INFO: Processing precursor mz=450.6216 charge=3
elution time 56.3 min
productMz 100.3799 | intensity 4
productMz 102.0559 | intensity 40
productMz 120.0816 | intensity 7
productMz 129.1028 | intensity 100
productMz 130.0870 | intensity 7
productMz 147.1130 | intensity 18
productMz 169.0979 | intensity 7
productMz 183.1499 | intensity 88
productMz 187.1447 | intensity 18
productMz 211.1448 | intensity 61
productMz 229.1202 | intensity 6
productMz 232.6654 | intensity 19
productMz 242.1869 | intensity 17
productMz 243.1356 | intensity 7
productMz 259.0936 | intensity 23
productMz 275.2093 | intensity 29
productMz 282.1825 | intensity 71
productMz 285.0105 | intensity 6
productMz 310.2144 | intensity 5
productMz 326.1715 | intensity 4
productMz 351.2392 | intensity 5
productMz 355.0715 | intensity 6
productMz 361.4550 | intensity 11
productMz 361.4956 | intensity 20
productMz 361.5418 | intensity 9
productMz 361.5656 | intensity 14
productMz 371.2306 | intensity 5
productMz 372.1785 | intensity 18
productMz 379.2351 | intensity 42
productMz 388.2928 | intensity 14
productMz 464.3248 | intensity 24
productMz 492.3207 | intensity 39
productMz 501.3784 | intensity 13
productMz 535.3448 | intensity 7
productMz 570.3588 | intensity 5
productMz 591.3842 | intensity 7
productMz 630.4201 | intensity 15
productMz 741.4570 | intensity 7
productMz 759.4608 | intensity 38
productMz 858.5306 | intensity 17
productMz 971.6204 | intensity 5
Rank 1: PLAPIVEELLKK
Est. probability: 99%
PTMs: none; Chemical formula: C64H112N14O17; Theoretical neutral mass: 1348.8330 Da; Error: +7.4 ppm; Explained intensity: 85%; From protein: Major vault protein beta (mvpB, P54659); Protein positions: 427-438; Organism: Dictyostelium discoideum; Measured neutral mass: 1348.843 Da
Fragment assignments:
m/z 102.06: Imm-E
m/z 129.10: y1-H2O
m/z 130.09: y1-NH3
m/z 147.11: y1
m/z 169.10: AP internal
m/z 183.15: a2
m/z 211.14: b2
m/z 229.12: VE internal
m/z 242.19: LK internal
m/z 243.14: EL internal
m/z 259.09: EE internal
m/z 275.21: y2
m/z 282.18: b3
m/z 310.21: PIV internal
m/z 351.24: a4
m/z 371.23: y6-H2O++
m/z 372.18: EEL internal
m/z 379.24: b4
m/z 388.29: y3
m/z 464.32: a5
m/z 492.32: b5
m/z 501.38: y4
m/z 570.36: y10++
m/z 591.38: b6
m/z 630.42: y5
m/z 741.46: y6-H2O
m/z 759.46: y6
m/z 858.53: y7
m/z 971.62: y8

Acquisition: The sample originates from Dictyostelium discoideum. Digestion of the proteins employed trypsin. The spectra come from Q Exactive, and fragmentation was by HCD.